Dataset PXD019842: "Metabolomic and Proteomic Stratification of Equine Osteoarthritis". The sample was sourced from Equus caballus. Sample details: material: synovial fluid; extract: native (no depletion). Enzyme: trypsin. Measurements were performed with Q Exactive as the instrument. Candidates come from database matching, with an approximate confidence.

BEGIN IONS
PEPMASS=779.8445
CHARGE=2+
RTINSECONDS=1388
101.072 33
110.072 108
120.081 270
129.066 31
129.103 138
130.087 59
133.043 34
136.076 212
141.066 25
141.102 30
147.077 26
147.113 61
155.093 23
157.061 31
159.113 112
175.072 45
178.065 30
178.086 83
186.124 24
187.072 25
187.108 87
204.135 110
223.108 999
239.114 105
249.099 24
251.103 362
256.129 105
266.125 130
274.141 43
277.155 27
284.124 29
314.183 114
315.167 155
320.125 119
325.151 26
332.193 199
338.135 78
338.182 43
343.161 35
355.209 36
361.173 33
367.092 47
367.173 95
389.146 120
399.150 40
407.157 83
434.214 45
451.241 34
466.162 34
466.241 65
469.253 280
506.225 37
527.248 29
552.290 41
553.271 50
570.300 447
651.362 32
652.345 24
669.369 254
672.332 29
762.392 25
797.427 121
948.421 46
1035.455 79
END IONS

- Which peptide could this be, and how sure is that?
  - SYSSVSC[Trioxidation]QVTHQGK | 90%

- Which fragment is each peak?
  147.113 y1; 204.135 y2; 332.193 y3; 469.253 y4; 570.300 y5; 669.369 y6; 797.427 y7; 948.421 y8; 1035.455 y9; 251.103 b2; 338.135 b3; 129.103 y1-H2O; 130.087 y1-NH3; 186.124 y2-H2O; 187.108 y2-NH3; 314.183 y3-H2O; 315.167 y3-NH3; 451.241 y4-H2O; 552.290 y5-H2O; 553.271 y5-NH3; 651.362 y6-H2O; 652.345 y6-NH3; 320.125 b3-H2O; 407.157 b4-H2O; 506.225 b5-H2O; 223.108 a2; 147.077 int. SS-CO; 157.061 int. SS-H2O; 175.072 int. SS; 239.114 int. TH; 256.129 int. SSV-H2O; 266.125 int. HQ; 274.141 int. SSV; 338.182 int. VTH; 361.173 int. SSVS; 367.092 int. SC[Trioxidation]Q; 367.173 int. THQ; 466.162 int. VSC[Trioxidation]Q; 466.241 int. QVTH; 101.072 Imm-Q; 110.072 Imm-H; 136.076 Imm-Y

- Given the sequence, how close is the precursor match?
  Computed m/z 779.8437, giving +1.0 ppm error.

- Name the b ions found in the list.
  b2 and b3.

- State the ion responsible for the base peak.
  It is a2 at m/z 223.108: the first 2 residues (SY), charge 1+, minus CO.

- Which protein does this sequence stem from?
  Ig-like domain-containing protein (A0A3Q2I744), residues 153 to 166; number of other genes with the same peptide: 8.